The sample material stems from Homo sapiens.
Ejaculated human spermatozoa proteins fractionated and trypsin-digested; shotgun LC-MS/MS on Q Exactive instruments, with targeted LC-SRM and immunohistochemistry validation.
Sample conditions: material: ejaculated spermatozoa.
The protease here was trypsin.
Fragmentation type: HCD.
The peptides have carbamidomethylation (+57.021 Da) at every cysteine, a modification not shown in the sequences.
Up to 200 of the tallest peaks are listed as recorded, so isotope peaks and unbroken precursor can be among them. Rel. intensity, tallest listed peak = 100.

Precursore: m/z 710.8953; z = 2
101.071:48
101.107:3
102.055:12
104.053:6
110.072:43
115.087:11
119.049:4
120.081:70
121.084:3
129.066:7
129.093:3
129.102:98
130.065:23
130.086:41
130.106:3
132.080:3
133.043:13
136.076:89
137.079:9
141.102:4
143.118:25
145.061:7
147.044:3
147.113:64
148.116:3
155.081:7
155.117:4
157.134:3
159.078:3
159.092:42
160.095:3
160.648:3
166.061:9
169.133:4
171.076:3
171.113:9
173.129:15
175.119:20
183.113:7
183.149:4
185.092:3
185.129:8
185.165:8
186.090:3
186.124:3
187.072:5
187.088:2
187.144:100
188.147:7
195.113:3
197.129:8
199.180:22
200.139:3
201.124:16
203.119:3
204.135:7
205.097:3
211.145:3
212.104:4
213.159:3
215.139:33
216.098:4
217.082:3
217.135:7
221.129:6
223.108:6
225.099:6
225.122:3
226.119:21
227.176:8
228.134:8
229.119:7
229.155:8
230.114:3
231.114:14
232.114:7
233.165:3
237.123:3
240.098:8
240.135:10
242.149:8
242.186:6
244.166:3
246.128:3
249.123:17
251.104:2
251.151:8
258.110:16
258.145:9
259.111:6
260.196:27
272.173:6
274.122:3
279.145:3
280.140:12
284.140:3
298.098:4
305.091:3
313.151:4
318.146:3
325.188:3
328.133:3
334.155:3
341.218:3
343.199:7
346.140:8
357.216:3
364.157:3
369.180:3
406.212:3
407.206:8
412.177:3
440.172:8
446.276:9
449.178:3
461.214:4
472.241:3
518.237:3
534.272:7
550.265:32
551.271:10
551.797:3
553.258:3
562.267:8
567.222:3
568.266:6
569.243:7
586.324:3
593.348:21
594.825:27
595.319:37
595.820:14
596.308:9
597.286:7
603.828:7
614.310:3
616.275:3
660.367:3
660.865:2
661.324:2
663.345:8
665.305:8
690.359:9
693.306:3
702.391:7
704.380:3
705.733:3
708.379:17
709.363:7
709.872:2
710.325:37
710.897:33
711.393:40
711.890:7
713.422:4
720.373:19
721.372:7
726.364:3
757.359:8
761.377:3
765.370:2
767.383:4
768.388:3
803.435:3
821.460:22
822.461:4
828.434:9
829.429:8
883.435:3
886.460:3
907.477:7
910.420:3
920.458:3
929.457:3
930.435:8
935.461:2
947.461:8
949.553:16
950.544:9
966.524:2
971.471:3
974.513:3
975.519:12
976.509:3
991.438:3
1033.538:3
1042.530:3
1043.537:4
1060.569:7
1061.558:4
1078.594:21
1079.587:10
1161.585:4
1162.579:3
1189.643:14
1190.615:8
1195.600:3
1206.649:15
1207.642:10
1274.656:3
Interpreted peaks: 147.113 y1, 260.196 y2, 446.276 y3, 593.348 y4, 708.379 y5, 821.460 y6, 949.553 y7, 1078.594 y8, 1206.649 y9, 603.828 y9++, 660.367 y10++, 215.139 b2, 343.199 b3, 472.241 b4, 713.422 b6, 357.216 b6++, 828.434 b7, 975.519 b8, 1161.585 b9, 1274.656 b10, 129.102 y1-H2O, 130.086 y1-NH3, 242.186 y2-H2O, 690.359 y5-H2O, 803.435 y6-H2O, 1060.569 y8-H2O, 1061.558 y8-NH3, 1189.643 y9-NH3, 594.825 y9-H2O++, 595.319 y9-NH3++, 197.129 b2-H2O, 325.188 b3-H2O, 406.212 b7-NH3++, 187.144 a2, 702.391 p-NH3++, 710.897 p++, 201.124 int. LD-CO, 229.119 int. LD, 230.114 int. QE-CO, 240.098 int. QE-H2O, 240.135 int. EK-H2O, 242.149 int. LQ, 258.110 int. QE, 258.145 int. EK, 334.155 int. FW, 562.267 int. LDFW, 101.071 immonium Q, 101.107 immonium K, 102.055 immonium E, 120.081 immonium F, 159.092 immonium W, 121.084 immonium F isotope, 130.106 y1-H2O isotope, 148.116 y1 isotope, 160.095 immonium W isotope, 188.147 a2 isotope, 259.111 int. QE isotope, 595.820 y9-NH3++ isotope, 660.865 y10++ isotope, 711.393 p++ isotope, 711.890 p++ 2nd isotope, 822.461 y6 isotope, 1162.579 b9 isotope, 1207.642 y9 isotope
Hits:
1. TLQEKLDFWLK (prob. 0.99)
Calculated mass: 1419.7762 Da; Precursor mass error: -0.1 ppm; Matched intensity: 52%; Bond coverage: 10 of 10; Protein: Mitochondria-eating protein (SPATA18, Q8TC71)